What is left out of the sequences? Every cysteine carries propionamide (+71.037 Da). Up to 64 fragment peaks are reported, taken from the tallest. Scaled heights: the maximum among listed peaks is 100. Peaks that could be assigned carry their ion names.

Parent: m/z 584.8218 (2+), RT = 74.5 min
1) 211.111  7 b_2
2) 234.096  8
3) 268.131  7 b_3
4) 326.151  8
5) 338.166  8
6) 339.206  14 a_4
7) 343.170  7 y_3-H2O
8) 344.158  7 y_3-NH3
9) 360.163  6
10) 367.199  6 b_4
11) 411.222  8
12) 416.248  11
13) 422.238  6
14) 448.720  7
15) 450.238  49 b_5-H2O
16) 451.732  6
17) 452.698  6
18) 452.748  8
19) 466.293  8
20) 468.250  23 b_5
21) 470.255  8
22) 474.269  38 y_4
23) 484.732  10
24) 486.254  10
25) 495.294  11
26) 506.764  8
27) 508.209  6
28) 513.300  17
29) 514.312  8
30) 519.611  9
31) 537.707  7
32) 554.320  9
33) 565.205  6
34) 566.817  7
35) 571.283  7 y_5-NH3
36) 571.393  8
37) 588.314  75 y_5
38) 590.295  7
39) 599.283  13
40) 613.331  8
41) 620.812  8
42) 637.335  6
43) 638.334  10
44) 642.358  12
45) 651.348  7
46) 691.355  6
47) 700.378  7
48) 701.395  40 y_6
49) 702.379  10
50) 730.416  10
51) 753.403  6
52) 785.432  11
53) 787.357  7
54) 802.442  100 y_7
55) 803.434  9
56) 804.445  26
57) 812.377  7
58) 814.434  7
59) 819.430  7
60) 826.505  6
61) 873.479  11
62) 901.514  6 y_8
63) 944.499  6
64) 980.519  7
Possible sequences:
  LN(-nh3)GVTLNLEGR (confidence 0.70)

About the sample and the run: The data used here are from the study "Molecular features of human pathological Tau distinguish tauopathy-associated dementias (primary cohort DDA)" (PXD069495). Material from Homo sapiens was analysed. Recorded for this sample: material: cerebral cortex; clinical group: Alzheimer disease; extract: sarkosyl-insoluble fraction. The digestion used trypsin. Analysis was carried out on timsTOF Pro.